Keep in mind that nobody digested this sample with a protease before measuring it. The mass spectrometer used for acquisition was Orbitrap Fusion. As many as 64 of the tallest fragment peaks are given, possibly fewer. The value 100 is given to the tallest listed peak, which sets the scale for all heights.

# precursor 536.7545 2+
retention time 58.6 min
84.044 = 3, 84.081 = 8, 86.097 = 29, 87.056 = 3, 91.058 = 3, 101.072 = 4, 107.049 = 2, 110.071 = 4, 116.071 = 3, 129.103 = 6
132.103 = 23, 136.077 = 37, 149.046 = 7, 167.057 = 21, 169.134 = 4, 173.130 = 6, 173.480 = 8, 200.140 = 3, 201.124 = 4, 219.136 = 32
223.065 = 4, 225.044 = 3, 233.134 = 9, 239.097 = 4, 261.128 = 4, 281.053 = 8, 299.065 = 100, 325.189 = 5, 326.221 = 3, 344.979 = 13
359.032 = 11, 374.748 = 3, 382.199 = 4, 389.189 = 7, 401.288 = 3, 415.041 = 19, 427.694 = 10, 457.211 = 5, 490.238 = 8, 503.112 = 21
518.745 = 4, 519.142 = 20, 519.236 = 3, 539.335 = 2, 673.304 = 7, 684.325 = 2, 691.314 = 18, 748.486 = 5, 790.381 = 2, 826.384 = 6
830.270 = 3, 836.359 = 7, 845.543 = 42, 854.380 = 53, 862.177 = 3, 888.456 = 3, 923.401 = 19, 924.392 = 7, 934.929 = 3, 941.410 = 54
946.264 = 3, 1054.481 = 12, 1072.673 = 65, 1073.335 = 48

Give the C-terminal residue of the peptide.
L/I, that is, leucine or isoleucine.

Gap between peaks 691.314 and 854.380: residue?
The gap equals 163.066 and corresponds to tyrosine (Y), which has a residue mass of 163.063.

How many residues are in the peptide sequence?
Its length is 9 residues.

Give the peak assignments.
941.410 b8 | 854.380 b7 | 136.077 immonium Y | 219.136 y2 | 86.097 immonium L/I | 132.103 y1 | 923.401 b8-H2O | 691.314 b6 | 233.134 a2 | 490.238 b4 | 836.359 b7-H2O | 389.189 b3 | 924.392 b8-NH3 | 673.304 b6-H2O | 826.384 a7 | 325.189 b3-CH4SO | 101.072 immonium Q | 261.128 b2 | 201.124 y2-H2O | 382.199 y3 | 87.056 immonium N | 84.044 immonium Q-NH3 | 790.381 b7-CH4SO | 684.325 y6

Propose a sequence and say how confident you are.
M(ox)LQTSNYSL (confidence 99%)

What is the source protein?
Transmembrane protein 138 (TMEM138, Q9NPI0), residues 1 to 9.

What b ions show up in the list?
b2, b3, b4, b6, b7 and b8.

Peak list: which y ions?
y1, y2, y3 and y6.

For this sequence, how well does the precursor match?
Expected m/z 536.7526; deviation +3.5 ppm.